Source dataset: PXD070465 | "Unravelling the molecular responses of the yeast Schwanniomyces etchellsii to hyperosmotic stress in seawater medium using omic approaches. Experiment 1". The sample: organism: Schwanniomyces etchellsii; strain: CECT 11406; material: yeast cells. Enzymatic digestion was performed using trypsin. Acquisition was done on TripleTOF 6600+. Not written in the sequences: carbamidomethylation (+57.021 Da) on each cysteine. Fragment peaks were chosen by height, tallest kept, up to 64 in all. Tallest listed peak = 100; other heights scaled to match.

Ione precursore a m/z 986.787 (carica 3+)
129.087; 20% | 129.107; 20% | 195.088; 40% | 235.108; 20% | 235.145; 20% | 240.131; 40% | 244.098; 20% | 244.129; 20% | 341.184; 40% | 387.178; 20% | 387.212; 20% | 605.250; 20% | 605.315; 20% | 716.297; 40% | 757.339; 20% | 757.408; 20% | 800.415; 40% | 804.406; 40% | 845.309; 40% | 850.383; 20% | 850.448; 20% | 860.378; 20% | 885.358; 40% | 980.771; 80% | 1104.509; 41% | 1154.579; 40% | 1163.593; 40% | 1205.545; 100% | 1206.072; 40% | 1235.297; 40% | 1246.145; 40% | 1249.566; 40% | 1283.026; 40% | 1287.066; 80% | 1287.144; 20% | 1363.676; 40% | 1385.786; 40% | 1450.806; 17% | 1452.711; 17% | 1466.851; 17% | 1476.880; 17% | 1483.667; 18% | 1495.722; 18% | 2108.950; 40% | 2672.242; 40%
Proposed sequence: QGTVYSDVGSYYLQCVRDFDEETVK (fairly confident)
PTMs: only the fixed ones; Formula: C129H192N32O46S; Calculated monoisotopic mass: 2957.3389 Da; Cleavages seen: 6 of 24; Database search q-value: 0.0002
Ions assigned: 244.129 = internal VGS | 605.315 = y5 | 850.383 = b8 | 980.771 = precursor-H2O+++ | 1104.509 = y18++ | 1205.545 = y20++ | 1287.066 = y21++ | 2108.950 = y17 | 2672.242 = y22